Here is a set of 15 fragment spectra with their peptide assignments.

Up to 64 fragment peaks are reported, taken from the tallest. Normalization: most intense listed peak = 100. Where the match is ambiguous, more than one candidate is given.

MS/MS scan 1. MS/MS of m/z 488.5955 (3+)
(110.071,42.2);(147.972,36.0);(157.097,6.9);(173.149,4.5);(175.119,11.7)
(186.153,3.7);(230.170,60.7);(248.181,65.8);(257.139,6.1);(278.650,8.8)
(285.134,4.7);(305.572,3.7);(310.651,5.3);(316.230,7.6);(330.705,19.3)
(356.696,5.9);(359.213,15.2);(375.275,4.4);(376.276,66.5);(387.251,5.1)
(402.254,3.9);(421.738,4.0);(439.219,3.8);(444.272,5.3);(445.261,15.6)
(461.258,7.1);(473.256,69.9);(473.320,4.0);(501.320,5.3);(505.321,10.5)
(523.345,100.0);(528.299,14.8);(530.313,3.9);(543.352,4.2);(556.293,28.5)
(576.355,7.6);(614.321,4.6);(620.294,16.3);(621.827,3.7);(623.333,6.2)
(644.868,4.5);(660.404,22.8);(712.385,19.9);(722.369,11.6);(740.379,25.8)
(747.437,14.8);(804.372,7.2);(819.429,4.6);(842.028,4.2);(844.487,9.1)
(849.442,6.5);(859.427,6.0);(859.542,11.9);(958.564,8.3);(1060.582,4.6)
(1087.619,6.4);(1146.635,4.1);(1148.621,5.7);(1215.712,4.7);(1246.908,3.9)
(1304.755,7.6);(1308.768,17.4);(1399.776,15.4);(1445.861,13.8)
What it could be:
1. (tmt)-ENM(ox)PSHFK(tmt) (prob. 99%)
Elemental formula: C59[13C]8H104N14[15N]2O18S; Protein's organism: Canis lupus
Fragment matches:
  376.276 y1+
  523.345 y2+
  660.404 y3+
  330.705 y3++
  747.437 y4+
  844.487 y5+
  359.213 b1+
  473.256 b2+
  620.294 b3+
  804.372 b5+
  556.293 b3-CH4SO+
  740.379 b5-CH4SO+
  445.261 a2+
  257.139 HF-CO internal
  285.134 HF internal
  110.071 imm H
  230.170 intact tag

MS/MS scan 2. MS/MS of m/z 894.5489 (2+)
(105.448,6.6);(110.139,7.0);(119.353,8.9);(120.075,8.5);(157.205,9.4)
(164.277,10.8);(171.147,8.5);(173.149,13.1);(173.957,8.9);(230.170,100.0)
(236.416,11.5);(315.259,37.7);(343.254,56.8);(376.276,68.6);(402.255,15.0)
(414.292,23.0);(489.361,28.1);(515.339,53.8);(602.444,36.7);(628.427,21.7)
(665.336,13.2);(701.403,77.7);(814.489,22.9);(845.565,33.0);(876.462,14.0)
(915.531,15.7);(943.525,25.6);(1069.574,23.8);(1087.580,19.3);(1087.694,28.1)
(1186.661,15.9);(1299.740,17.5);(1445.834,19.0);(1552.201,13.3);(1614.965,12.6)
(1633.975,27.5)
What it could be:
1. (tmt)-IATADLEGSVLLK(tmt) (prob. 99%)
Elemental formula: C75[13C]8H144N16[15N]2O24; Protein's organism: Canis lupus
Fragment matches:
  376.276 y1+
  489.361 y2+
  602.444 y3+
  845.565 y6+
  1087.694 y8+
  1445.834 y12+
  343.254 b1+
  414.292 b2+
  515.339 b3+
  701.403 b5+
  814.489 b6+
  943.525 b7+
  1087.580 b9+
  1186.661 b10+
  1299.740 b11+
  1069.574 b9-H2O+
  315.259 a1+
  915.531 a7+
  230.170 intact tag

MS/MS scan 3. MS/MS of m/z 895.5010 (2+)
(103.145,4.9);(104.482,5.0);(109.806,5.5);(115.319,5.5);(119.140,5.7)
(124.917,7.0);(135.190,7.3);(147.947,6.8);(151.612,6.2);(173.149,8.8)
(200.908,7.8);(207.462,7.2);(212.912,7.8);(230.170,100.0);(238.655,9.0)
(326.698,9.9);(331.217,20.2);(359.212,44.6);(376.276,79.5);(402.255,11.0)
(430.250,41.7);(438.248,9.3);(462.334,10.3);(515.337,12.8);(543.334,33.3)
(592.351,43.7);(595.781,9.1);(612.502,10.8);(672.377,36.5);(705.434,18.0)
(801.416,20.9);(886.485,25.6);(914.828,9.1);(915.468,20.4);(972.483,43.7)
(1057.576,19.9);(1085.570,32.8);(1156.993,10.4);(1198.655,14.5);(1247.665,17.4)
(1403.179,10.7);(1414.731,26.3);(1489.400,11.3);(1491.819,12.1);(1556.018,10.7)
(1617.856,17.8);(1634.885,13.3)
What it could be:
1. (tmt)-EALEENGIITDK(tmt) (prob. 99%)
Elemental formula: C72[13C]8H134N16[15N]2O27
Fragment matches:
  376.276 y1+
  592.351 y3+
  705.434 y4+
  1247.665 y9+
  359.212 b1+
  430.250 b2+
  543.334 b3+
  672.377 b4+
  801.416 b5+
  915.468 b6+
  972.483 b7+
  1085.570 b8+
  1198.655 b9+
  1414.731 b11+
  331.217 a1+
  402.255 a2+
  515.337 a3+
  1057.576 a8+
  230.170 intact tag

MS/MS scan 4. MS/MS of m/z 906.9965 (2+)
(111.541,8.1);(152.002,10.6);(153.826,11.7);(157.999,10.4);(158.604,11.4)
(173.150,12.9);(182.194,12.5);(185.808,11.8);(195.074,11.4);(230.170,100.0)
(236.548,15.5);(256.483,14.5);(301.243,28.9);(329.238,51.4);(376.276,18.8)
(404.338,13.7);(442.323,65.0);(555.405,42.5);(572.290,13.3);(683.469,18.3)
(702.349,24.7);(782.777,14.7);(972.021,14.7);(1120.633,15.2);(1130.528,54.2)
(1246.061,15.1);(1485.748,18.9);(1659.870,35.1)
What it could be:
1. (tmt)-VLLQPAMENPSQTR (prob. 90%)
Elemental formula: C75[13C]4H134N21[15N]O24S; Protein's organism: Canis lupus
Fragment matches:
  702.349 y6+
  1130.528 y10+
  329.238 b1+
  442.323 b2+
  555.405 b3+
  683.469 b4+
  301.243 a1+
  230.170 intact tag

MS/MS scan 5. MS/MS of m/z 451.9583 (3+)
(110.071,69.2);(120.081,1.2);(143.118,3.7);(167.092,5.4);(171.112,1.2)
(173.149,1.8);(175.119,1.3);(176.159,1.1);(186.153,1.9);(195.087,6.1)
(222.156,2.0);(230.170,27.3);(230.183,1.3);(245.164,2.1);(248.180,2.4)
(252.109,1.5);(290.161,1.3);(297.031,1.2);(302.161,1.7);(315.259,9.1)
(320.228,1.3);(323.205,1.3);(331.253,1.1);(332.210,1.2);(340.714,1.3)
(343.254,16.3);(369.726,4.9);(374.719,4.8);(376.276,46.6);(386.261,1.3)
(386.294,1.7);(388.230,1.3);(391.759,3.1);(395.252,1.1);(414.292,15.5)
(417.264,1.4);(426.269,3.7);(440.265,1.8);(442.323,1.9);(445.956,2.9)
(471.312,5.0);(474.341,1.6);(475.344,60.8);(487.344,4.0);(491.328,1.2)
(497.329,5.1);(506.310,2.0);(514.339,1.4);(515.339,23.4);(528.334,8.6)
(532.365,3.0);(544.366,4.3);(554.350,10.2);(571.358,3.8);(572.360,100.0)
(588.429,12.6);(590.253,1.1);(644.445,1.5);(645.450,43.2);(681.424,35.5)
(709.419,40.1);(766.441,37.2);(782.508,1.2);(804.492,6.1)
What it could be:
1. (tmt)-IATGHGIVK(tmt) (prob. 99%)
Elemental formula: C56[13C]8H110N14[15N]2O15
Fragment matches:
  376.276 y1+
  475.344 y2+
  588.429 y3+
  645.450 y4+
  782.508 y5+
  391.759 y5++
  506.310 y8++
  343.254 b1+
  414.292 b2+
  515.339 b3+
  572.360 b4+
  709.419 b5+
  766.441 b6+
  440.265 b7++
  497.329 b3-H2O+
  554.350 b4-H2O+
  374.719 b6-H2O++
  315.259 a1+
  386.294 a2+
  487.344 a3+
  544.366 a4+
  681.424 a5+
  445.956 precursor-H2O+++
  143.118 GI-CO internal
  167.092 GH-CO internal
  171.112 GI internal
  195.087 GH internal
  252.109 GHG internal
  110.071 imm H
  230.170 intact tag

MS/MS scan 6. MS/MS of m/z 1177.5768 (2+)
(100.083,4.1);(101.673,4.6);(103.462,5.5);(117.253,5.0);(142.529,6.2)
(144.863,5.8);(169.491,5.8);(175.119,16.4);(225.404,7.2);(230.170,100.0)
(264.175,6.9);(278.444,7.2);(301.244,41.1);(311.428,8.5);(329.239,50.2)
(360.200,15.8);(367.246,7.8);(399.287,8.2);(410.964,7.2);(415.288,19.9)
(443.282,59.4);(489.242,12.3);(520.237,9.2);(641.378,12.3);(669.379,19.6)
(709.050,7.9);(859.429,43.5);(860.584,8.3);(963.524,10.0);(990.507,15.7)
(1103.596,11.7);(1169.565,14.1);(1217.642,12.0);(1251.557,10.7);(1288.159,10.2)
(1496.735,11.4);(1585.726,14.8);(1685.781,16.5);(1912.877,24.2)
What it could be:
1. (tmt)-VNPETGYINYDQLEENAR (prob. 99%)
Elemental formula: C99[13C]4H157N26[15N]O36; Protein's organism: Canis lupus
Fragment matches:
  175.119 y1+
  360.200 y3+
  489.242 y4+
  859.429 y7+
  1251.557 y10+
  1685.781 y14+
  329.239 b1+
  443.282 b2+
  669.379 b4+
  990.507 b7+
  1103.596 b8+
  1217.642 b9+
  301.244 a1+
  415.288 a2+
  520.237 YDQL internal
  230.170 intact tag

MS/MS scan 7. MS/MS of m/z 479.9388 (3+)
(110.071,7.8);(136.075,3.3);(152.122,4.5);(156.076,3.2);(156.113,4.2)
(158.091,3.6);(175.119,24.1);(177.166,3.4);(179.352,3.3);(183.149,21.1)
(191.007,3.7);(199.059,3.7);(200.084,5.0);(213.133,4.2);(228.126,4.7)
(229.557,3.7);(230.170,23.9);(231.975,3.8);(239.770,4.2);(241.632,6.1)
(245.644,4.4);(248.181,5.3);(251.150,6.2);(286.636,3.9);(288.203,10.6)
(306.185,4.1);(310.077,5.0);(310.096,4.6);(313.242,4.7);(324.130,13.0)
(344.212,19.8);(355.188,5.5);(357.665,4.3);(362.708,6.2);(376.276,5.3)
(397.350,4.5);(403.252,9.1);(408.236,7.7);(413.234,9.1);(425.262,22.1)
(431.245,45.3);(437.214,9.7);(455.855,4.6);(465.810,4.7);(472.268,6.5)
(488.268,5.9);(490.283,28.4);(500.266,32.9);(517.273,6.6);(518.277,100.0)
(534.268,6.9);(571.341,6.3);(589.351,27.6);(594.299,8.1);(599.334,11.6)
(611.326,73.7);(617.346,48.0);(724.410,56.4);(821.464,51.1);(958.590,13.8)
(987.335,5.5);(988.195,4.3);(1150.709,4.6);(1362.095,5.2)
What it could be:
1. (tmt)-NSSVPLGEHLR (prob. 99%)
Elemental formula: C59[13C]4H105N18[15N]O19
Fragment matches:
  175.119 y1+
  288.203 y2+
  425.262 y3+
  213.133 y3++
  611.326 y5+
  724.410 y6+
  362.708 y6++
  821.464 y7+
  344.212 b1+
  431.245 b2+
  518.277 b3+
  617.346 b4+
  158.091 y1-NH3+
  408.236 y3-NH3+
  594.299 y5-NH3+
  413.234 b2-H2O+
  500.266 b3-H2O+
  599.334 b4-H2O+
  403.252 a2+
  490.283 a3+
  589.351 a4+
  251.150 HL internal
  324.130 GEH internal
  437.214 LGEH internal
  534.268 PLGEH internal
  110.071 imm H
  230.170 intact tag

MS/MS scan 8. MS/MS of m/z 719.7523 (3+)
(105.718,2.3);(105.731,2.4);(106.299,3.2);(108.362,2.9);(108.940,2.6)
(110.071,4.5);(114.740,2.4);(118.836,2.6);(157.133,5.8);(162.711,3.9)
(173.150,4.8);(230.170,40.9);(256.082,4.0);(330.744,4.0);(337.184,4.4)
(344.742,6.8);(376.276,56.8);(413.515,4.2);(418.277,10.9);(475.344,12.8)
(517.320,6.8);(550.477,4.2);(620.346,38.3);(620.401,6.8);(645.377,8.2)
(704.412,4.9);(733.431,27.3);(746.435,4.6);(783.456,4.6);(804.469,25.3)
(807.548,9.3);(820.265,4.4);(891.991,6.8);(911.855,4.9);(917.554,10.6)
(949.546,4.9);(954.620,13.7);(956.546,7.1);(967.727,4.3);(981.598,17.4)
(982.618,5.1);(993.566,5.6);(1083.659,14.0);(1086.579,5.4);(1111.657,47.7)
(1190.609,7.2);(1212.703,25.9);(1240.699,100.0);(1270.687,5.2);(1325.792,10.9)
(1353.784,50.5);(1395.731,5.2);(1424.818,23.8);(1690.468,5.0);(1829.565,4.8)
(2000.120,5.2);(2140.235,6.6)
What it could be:
1. (tmt)-K(tmt)TFFEELAIEDK(tmt) (prob. 99%)
Elemental formula: C92[13C]12H164N17[15N]3O28; Protein's organism: Canis lupus
Fragment matches:
  376.276 y1+
  620.346 y3+
  733.431 y4+
  804.469 y5+
  917.554 y6+
  344.742 b2++
  418.277 b3++
  982.618 b4+
  1111.657 b5+
  1240.699 b6+
  1353.784 b7+
  1424.818 b8+
  807.548 a3+
  954.620 a4+
  1083.659 a5+
  1212.703 a6+
  1325.792 a7+
  230.170 intact tag

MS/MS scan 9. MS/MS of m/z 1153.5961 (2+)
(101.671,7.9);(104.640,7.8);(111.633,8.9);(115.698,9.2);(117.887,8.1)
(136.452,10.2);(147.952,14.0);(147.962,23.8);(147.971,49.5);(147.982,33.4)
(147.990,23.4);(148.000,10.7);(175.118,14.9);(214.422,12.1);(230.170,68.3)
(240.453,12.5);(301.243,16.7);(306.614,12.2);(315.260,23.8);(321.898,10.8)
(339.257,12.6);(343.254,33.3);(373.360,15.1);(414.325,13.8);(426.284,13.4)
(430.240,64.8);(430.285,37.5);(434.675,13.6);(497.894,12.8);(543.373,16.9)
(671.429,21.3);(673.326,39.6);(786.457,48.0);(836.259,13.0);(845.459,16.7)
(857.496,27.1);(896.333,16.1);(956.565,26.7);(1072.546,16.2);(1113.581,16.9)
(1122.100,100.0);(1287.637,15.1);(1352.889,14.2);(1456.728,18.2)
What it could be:
1. (tmt)-LSLQDAVSQGLIDQDM(ox)ATR (prob. 90%)
Elemental formula: C93[13C]4H165N26[15N]O35S; Protein's organism: Canis lupus
Fragment matches:
  175.118 y1+
  343.254 b1+
  430.285 b2+
  543.373 b3+
  671.429 b4+
  786.457 b5+
  857.496 b6+
  956.565 b7+
  430.240 y4-CH4SO+
  673.326 y6-CH4SO+
  315.260 a1+
  230.170 intact tag

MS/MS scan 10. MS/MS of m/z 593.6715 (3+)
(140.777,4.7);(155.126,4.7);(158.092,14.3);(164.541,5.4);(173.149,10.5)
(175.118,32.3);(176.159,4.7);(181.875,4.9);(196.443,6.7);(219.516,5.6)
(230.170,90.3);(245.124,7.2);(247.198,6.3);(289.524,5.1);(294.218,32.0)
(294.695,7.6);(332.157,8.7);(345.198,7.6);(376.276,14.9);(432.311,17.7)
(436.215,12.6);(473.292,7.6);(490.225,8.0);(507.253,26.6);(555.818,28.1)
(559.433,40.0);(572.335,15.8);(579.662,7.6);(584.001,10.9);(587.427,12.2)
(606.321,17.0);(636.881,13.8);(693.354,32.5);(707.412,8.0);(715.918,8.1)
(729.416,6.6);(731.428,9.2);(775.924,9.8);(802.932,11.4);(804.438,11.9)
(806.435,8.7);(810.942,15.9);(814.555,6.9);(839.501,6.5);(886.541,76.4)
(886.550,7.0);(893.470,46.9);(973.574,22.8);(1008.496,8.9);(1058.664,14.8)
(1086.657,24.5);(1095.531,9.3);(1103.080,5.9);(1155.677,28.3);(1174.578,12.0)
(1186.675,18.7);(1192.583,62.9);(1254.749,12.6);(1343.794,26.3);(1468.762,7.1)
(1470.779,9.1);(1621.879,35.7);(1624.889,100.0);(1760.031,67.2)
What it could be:
1. (tmt)-K(tmt)PSDSLSVASSSR (prob. 99%)
Elemental formula: C69[13C]8H133N19[15N]2O26; Protein's organism: Canis lupus
Fragment matches:
  175.118 y1+
  436.215 y4+
  507.253 y5+
  606.321 y6+
  693.354 y7+
  806.435 y8+
  893.470 y9+
  1008.496 y10+
  1095.531 y11+
  1192.583 y12+
  587.427 b1+
  294.218 b1++
  886.541 b4+
  973.574 b5+
  1086.657 b6+
  636.881 b8++
  1343.794 b9+
  715.918 b10++
  158.092 y1-NH3+
  245.124 y2-NH3+
  332.157 y3-NH3+
  490.225 y5-NH3+
  1174.578 y12-H2O+
  1155.677 b7-H2O+
  1254.749 b8-H2O+
  559.433 a1+
  1058.664 a6+
  230.170 intact tag

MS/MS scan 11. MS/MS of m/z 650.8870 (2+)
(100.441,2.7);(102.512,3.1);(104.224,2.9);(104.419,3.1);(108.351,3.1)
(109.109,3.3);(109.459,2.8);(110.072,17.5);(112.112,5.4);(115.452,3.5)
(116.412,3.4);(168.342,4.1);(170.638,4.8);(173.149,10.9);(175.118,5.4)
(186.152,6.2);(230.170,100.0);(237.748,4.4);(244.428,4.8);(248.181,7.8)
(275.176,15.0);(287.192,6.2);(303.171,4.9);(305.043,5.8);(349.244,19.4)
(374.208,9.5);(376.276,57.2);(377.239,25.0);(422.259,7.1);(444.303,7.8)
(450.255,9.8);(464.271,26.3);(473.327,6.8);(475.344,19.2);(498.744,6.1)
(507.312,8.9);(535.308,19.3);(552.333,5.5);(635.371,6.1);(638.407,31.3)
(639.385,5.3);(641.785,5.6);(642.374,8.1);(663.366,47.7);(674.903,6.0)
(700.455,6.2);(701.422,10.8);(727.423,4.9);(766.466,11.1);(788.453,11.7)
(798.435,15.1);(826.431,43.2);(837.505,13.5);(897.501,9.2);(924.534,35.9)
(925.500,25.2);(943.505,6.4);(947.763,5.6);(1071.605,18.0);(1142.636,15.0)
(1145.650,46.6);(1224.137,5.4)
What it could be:
1. (tmt)-FSAQYVK(tmt) (prob. 99%)
Elemental formula: C56[13C]8H99N11[15N]2O15; Protein's organism: Canis lupus
Fragment matches:
  376.276 y1+
  475.344 y2+
  638.407 y3+
  766.466 y4+
  837.505 y5+
  924.534 y6+
  377.239 b1+
  464.271 b2+
  535.308 b3+
  663.366 b4+
  826.431 b5+
  925.500 b6+
  349.244 a1+
  507.312 a3+
  635.371 a4+
  798.435 a5+
  897.501 a6+
  642.374 precursor-NH3++
  230.170 intact tag

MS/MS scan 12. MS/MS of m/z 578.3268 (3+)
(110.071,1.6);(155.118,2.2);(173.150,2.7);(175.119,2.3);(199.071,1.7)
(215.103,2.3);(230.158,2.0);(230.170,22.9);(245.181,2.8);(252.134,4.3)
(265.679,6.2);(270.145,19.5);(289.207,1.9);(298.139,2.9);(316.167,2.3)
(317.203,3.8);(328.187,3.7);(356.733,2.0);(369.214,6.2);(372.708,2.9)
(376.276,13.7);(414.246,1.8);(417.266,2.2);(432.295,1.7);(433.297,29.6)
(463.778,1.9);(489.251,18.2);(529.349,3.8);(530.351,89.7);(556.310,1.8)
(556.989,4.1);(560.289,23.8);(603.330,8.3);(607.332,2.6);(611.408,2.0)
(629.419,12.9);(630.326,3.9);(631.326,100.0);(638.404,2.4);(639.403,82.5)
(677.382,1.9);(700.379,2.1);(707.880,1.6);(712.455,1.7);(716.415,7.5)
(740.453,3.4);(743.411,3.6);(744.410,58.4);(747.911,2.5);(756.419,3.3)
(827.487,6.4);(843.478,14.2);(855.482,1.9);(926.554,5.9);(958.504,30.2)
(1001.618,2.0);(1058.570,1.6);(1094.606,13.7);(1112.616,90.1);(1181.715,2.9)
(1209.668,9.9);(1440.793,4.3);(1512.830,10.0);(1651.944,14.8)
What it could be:
1. (tmt)-SGDAAIVNM(ox)VPGK(tmt) (prob. 99%)
Elemental formula: C69[13C]8H131N17[15N]2O23S
Fragment matches:
  376.276 y1+
  433.297 y2+
  530.351 y3+
  265.679 y3++
  629.419 y4+
  317.203 b1+
  489.251 b3+
  560.289 b4+
  631.326 b5+
  744.410 b6+
  843.478 b7+
  611.408 y4-H2O+
  712.455 y5-CH4SO+
  700.379 y12-NH3++
  289.207 a1+
  603.330 a5+
  716.415 a6+
  230.170 intact tag

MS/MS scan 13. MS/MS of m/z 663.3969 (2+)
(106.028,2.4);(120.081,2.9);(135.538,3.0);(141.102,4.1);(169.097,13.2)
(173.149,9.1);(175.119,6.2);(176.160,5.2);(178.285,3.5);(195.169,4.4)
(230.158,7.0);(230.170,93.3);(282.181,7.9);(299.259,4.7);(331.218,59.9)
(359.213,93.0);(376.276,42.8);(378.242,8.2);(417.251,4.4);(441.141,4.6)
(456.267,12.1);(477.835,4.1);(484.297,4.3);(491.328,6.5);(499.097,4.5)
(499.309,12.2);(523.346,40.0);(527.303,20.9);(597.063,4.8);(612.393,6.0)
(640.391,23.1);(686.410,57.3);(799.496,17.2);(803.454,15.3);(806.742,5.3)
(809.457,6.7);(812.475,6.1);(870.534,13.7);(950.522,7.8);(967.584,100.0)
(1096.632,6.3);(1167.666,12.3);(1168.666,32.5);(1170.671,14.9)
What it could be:
1. (tmt)-EPAIYFK(tmt) (prob. 99%)
Elemental formula: C59[13C]8H102N10[15N]2O15; Protein's organism: Canis lupus
Fragment matches:
  376.276 y1+
  523.346 y2+
  686.410 y3+
  799.496 y4+
  870.534 y5+
  967.584 y6+
  484.297 y6++
  359.213 b1+
  456.267 b2+
  527.303 b3+
  640.391 b4+
  803.454 b5+
  950.522 b6+
  331.218 a1+
  499.309 a3+
  612.393 a4+
  141.102 PA-CO internal
  169.097 PA internal
  282.181 PAI internal
  120.081 imm F
  230.170 intact tag

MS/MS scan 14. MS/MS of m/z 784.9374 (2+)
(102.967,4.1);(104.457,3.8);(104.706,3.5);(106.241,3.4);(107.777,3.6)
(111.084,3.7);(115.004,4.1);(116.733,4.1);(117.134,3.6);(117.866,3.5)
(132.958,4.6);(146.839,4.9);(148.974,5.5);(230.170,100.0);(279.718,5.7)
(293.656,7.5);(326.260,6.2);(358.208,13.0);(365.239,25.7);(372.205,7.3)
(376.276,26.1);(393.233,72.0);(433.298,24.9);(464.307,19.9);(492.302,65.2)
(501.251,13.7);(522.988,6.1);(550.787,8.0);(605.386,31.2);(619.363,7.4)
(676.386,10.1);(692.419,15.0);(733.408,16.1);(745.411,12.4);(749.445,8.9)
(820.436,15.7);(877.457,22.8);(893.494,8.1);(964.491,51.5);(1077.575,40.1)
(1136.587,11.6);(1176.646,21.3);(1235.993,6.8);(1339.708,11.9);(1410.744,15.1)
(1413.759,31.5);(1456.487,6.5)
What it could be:
1. (tmt)-YVLSGSGGGEGK(tmt) (prob. 99%)
Elemental formula: C63[13C]8H115N15[15N]2O22
Fragment matches:
  376.276 y1+
  433.298 y2+
  619.363 y4+
  676.386 y5+
  733.408 y6+
  820.436 y7+
  877.457 y8+
  964.491 y9+
  1077.575 y10+
  1176.646 y11+
  393.233 b1+
  492.302 b2+
  605.386 b3+
  692.419 b4+
  749.445 b5+
  893.494 b7+
  1136.587 b10+
  365.239 a1+
  464.307 a2+
  230.170 intact tag

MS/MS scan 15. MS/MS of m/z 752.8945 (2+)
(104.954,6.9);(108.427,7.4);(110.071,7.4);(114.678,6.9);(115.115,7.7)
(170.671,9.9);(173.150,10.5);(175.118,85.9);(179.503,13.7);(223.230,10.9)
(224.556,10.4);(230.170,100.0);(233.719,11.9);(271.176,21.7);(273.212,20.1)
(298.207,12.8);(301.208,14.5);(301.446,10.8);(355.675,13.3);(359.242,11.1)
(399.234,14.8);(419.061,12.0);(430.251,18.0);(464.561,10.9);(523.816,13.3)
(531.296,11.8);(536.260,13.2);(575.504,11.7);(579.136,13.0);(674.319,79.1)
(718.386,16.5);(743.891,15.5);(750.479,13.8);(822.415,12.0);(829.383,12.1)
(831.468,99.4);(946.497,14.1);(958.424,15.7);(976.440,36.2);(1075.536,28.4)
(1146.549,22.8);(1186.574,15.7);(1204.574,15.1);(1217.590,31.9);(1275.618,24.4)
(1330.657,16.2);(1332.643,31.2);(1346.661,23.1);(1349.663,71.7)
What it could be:
1. (tmt)-AEEDSGGTLGALR (prob. 99%)
Elemental formula: C59[13C]4H106N17[15N]O24; Protein's organism: Canis lupus
Fragment matches:
  175.118 y1+
  359.242 y3+
  831.468 y9+
  946.497 y10+
  1075.536 y11+
  1204.574 y12+
  301.208 b1+
  430.251 b2+
  674.319 b4+
  976.440 b8+
  1146.549 b10+
  1217.590 b11+
  1330.657 b12+
  271.176 y2-NH3+
  399.234 y4-NH3+
  1186.574 y12-H2O+
  958.424 b8-H2O+
  273.212 a1+
  531.296 a3+
  743.891 precursor-H2O++
  230.170 intact tag

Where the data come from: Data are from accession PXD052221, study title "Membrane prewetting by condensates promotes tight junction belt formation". The specimen is from Canis lupus familiaris. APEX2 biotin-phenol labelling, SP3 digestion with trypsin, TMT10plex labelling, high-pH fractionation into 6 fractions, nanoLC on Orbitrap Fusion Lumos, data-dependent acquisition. The enzyme used for digestion was trypsin. Measurements were performed with Orbitrap Fusion Lumos as the instrument.